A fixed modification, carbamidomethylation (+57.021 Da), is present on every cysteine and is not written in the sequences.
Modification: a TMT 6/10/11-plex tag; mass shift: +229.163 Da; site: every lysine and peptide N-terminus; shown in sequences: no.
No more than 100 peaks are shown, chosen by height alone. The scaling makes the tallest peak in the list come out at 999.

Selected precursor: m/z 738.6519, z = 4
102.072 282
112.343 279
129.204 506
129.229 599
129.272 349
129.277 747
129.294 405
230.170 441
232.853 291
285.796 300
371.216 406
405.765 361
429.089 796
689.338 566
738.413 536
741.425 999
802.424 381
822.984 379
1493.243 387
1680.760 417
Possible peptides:
#1 EGGSEIVAATAQEVEANVLIPQEVLR | 0.60
#2 anything else | 0.40
Observed mass: 2950.578 Da
Fragment ions: 230.170 (tag ion); 371.216 (y6(2+)); 689.338 (b5); 741.425 (y6); 802.424 (b6)

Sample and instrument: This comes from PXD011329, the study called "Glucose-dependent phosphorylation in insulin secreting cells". The sample material stems from Rattus norvegicus. Conditions of this sample: strain: INS-1E; material: cell lysate; medium: Krebs-Ringer bicarbonate HEPES buffer; multiplexed conditions: high glucose 16.7 mM and low glucose 2.5 mM at 5, 30 and 60 min. Proteolytic enzyme: trypsin. Instrument: LTQ Orbitrap Elite.